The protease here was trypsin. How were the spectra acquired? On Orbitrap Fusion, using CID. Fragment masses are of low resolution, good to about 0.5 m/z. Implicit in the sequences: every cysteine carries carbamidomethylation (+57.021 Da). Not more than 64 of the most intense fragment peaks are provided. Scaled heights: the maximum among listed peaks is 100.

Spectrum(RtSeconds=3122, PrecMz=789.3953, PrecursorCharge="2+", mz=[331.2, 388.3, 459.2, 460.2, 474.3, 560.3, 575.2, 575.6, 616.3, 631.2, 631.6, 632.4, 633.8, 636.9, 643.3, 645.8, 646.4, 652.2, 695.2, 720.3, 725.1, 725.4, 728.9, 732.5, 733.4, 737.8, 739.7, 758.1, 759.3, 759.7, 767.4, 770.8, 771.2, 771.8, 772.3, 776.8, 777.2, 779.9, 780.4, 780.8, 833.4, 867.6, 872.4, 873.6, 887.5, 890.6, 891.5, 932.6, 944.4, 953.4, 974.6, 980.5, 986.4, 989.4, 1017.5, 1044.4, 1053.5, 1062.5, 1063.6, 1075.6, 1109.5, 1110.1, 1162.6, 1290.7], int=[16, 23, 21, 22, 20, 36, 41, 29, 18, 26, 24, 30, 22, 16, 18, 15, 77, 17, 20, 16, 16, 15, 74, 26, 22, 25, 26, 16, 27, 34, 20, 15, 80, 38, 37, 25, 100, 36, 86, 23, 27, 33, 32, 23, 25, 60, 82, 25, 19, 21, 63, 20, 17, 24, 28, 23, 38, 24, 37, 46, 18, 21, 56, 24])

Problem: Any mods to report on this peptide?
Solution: No.

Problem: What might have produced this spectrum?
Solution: WTQSTSQIATGGGVGK
Conf.: high, 99%

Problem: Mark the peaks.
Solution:
474.3 → y6
575.2 → y7
646.4 → y8
759.7 → y9
887.5 → y10
974.6 → y11
1075.6 → y12
1162.6 → y13
1290.7 → y14
932.6 → b8
986.4 → b9-NH3
388.3 → a3
780.4 → precursor-H2O^2+

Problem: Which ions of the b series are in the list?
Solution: b8.

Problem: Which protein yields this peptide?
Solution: Serine incorporator (AB1Y20_015436, A0AB34JXW6), residues 335 to 350.

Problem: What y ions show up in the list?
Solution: y6, y7, y8, y9, y10, y11, y12, y13 and y14.